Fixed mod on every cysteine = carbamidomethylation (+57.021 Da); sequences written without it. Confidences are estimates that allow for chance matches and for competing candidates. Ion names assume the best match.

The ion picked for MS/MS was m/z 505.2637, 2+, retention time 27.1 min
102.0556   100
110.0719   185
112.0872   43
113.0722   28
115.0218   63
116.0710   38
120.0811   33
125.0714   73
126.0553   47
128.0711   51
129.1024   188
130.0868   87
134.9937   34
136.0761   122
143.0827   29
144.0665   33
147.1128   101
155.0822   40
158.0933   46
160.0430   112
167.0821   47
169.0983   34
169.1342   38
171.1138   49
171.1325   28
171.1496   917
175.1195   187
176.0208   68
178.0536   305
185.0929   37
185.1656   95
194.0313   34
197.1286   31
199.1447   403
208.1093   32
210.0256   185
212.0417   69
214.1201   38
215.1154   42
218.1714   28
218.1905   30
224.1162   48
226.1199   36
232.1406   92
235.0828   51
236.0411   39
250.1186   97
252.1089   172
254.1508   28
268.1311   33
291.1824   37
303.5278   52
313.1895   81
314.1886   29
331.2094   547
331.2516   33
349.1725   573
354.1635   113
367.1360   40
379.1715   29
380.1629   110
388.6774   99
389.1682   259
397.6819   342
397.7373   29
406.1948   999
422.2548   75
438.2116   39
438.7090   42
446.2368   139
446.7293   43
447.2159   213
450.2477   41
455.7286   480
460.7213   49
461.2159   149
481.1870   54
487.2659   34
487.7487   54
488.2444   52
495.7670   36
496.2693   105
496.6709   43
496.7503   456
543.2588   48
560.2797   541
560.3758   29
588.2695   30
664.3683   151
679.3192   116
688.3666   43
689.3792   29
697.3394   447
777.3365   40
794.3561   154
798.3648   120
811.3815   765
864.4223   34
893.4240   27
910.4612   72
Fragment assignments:
mz,ion
110.0719,imm H
112.0872,imm R-NH3
158.0933,y1-NH3
171.1496,a2
175.1195,y1
199.1447,b2
214.1201,int. VN
215.1154,y2-NH3
224.1162,int. NH-CO
232.1406,y2
252.1089,int. NH
313.1895,b3
331.2094,y3
349.1725,y6²⁺
367.1360,int. HND
397.6819,y7-NH3²⁺
406.1948,y7²⁺
422.2548,a4
446.2368,y4
447.2159,y8-NH3²⁺
450.2477,b4
455.7286,y8²⁺
496.7503,precursor-NH3²⁺
543.2588,y5-NH3
560.2797,y5
679.3192,b6
697.3394,y6
794.3561,y7-NH3
811.3815,y7
893.4240,y8-NH3
Peptide candidates: {"VVNHNDVGR": "confident"}
Mods: none
Chemical formula: C41H68N16O14
Calculated monoisotopic mass: 1008.5101 Da
Precursor mass error: +2.7 ppm
Cleavages seen: 8 of 8
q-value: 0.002
Source protein: Peroxiredoxin (KB449_19470, A0ABT6TJY9)
Residues: 142-150
Neutral mass: 1008.513 Da
Termini: one end was not made by the enzyme
Residues the ladder does not order: none

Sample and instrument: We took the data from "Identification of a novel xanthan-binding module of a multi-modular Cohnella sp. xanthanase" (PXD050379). Taxonomy: Cohnella sp. The sample: strain: 56 VKM B-36720; genome: JAZDQE000000000; material: culture supernatant (secretome); extract: in-gel tryptic digest. Proteins were cut into peptides with trypsin. Setup: Q Exactive HF, HCD.